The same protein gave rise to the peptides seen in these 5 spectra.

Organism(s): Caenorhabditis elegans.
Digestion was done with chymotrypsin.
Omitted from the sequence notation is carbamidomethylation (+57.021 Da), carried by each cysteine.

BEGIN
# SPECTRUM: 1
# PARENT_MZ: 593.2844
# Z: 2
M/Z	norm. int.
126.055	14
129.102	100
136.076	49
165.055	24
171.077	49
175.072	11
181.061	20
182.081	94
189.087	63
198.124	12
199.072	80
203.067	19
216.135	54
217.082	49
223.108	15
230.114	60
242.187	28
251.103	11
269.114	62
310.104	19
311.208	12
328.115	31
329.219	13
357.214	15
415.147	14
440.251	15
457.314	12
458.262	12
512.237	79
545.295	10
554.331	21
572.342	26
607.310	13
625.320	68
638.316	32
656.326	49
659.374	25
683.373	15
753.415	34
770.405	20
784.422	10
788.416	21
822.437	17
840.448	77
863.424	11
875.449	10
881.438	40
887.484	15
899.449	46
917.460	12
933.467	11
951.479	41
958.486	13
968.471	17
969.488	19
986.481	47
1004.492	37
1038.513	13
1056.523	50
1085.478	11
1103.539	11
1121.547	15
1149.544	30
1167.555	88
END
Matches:
  ESESKLKDSY (very strong, 99%)
Assigned peaks: imm(Y) at 136.076 | int DS-CO at 175.072 | y1 at 182.081 | a2 at 189.087 | int SK-H2O at 198.124 | b2-H2O at 199.072 | int DS at 203.067 | int SK at 216.135 | b2 at 217.082 | int KL at 242.187 | y2-H2O at 251.103 | y2 at 269.114 | int SKL-H2O at 311.208 | b3-H2O at 328.115 | int SKL at 329.219 | int LKD at 357.214 | b4-H2O at 415.147 | int SKLK at 457.314 | int ESKL at 458.262 | y4 at 512.237 | y5-H2O at 607.310 | y5 at 625.320 | b6-H2O at 656.326 | y6 at 753.415 | b7-H2O at 784.422 | y7-H2O at 822.437 | y7 at 840.448 | b8-H2O at 899.449 | b8 at 917.460 | y8-H2O at 951.479 | y8 at 969.488 | b9-H2O at 986.481 | b9 at 1004.492 | y9-H2O at 1038.513 | y9 at 1056.523

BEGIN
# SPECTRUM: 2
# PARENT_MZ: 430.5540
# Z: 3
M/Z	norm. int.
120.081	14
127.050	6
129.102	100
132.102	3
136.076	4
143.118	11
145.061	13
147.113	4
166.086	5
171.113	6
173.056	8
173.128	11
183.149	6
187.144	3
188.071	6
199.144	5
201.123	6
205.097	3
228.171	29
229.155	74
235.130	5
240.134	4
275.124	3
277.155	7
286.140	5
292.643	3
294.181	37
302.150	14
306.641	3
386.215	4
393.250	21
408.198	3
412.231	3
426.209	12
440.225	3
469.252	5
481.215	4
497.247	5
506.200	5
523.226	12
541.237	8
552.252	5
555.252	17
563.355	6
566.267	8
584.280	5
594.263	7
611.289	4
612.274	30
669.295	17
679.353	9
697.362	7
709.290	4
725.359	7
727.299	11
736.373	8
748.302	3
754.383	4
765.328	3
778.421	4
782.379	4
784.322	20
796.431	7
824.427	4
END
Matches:
  DGPRDADGIVKF (very strong, 99%)
Assigned peaks: imm(F) at 120.081 | a2 at 145.061 | y1 at 166.086 | b2 at 173.056 | b4-NH3++ at 205.097 | y2-NH3 at 277.155 | int DGI at 286.140 | y2 at 294.181 | b6++ at 306.641 | y3 at 393.250 | b4-H2O at 408.198 | b4 at 426.209 | int PRDA at 440.225 | b5-H2O at 523.226 | b5 at 541.237 | int PRDAD at 555.252 | y5 at 563.355 | a6 at 584.280 | b6-H2O at 594.263 | b6 at 612.274 | b7-H2O at 709.290 | b7 at 727.299 | b8 at 784.322

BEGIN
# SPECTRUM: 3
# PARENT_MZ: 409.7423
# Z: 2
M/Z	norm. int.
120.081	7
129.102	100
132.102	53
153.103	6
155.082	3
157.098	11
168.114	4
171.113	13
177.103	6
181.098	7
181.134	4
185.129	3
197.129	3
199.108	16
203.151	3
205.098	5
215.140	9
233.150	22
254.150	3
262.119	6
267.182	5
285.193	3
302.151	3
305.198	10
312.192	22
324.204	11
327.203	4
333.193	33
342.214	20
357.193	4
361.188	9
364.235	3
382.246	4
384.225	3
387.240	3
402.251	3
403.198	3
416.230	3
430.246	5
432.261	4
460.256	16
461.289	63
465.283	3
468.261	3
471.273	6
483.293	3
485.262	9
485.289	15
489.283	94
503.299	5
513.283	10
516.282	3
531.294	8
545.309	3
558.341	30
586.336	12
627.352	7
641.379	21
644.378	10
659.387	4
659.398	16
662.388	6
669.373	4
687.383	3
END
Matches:
  GVKGFPTL (very strong, 99%)
Assigned peaks: imm(F) at 120.081 | a2 at 129.102 | y1 at 132.102 | b2 at 157.098 | int PT-CO at 171.113 | int GF-CO at 177.103 | int PT-H2O at 181.098 | int PT at 199.108 | int GF at 205.098 | y2-H2O at 215.140 | y2 at 233.150 | b3-H2O at 267.182 | b3 at 285.193 | int GFP at 302.151 | y3-H2O at 312.192 | b4-H2O at 324.204 | int KGF at 333.193 | b4 at 342.214 | int GFPT at 403.198 | int KGFP at 430.246 | int VKGF at 432.261 | a5 at 461.289 | b5-H2O at 471.273 | b5 at 489.283 | y5-H2O at 516.282 | a6 at 558.341 | b6 at 586.336 | y6-H2O at 644.378 | a7 at 659.387 | y6 at 662.388 | b7-H2O at 669.373 | b7 at 687.383

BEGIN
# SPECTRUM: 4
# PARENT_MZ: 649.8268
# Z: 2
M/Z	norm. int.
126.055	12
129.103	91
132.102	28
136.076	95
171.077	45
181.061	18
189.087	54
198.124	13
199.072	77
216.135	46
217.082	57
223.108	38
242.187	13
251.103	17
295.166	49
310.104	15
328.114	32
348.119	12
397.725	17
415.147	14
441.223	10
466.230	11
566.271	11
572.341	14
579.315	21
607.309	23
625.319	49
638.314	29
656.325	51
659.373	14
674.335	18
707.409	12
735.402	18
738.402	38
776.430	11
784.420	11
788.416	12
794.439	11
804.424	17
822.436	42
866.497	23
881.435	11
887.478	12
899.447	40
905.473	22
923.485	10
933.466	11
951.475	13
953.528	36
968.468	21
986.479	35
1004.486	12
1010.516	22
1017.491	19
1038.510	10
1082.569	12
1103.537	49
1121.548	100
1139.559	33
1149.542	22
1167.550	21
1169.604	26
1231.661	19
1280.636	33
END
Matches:
  ESESKLKDSYL (very strong, 99%)
Assigned peaks: y1 at 132.102 | imm(Y) at 136.076 | a2 at 189.087 | int SK-H2O at 198.124 | b2-H2O at 199.072 | int SK at 216.135 | b2 at 217.082 | int SY-CO at 223.108 | int KL at 242.187 | int SY at 251.103 | y2 at 295.166 | b3-H2O at 328.114 | b4-H2O at 415.147 | y5-H2O at 607.309 | y5 at 625.319 | b6-H2O at 656.325 | b6 at 674.335 | y6 at 738.402 | b7-H2O at 784.420 | y7 at 866.497 | b8-H2O at 899.447 | y8 at 953.528 | b9-H2O at 986.479 | b9 at 1004.486 | y9 at 1082.569 | a10 at 1139.559 | b10-H2O at 1149.542 | b10 at 1167.550 | y10 at 1169.604

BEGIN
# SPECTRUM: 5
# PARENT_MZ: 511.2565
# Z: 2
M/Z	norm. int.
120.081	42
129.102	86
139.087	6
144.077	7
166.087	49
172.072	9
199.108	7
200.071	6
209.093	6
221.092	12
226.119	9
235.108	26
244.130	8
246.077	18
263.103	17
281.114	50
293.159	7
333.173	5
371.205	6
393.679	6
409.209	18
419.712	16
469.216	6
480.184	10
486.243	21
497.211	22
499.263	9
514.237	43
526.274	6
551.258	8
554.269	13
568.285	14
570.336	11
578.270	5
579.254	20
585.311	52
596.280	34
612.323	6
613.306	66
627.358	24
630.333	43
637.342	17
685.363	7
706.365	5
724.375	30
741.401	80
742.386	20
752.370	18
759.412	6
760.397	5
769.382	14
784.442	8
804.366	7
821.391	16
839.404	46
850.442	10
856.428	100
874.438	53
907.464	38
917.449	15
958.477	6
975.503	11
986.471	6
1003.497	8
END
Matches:
  NGGREVKDF (very strong, 99%)
Assigned peaks: imm(F) at 120.081 | a2 at 144.077 | y1 at 166.087 | b2 at 172.072 | int KD at 244.130 | y2-H2O at 263.103 | y2 at 281.114 | b7++ at 371.205 | y3 at 409.209 | b8-H2O++ at 419.712 | a5 at 486.243 | b5-NH3 at 497.211 | b5 at 514.237 | a6 at 585.311 | b6-NH3 at 596.280 | b6 at 613.306 | b7-NH3 at 724.375 | b7 at 741.401 | b8-NH3 at 839.404 | y7 at 850.442 | b8 at 856.428 | y8 at 907.464

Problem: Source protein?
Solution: Protein disulfide-isomerase (pdi-3, G5ED07).

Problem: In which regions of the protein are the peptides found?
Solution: GVKGFPTL (91-98), DGPRDADGIVKF (111-122), ESESKLKDSY (156-165), ESESKLKDSYL (156-166), NGGREVKDF (453-461).

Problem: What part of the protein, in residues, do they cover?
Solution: That is 40 of 488 residues, so 8%.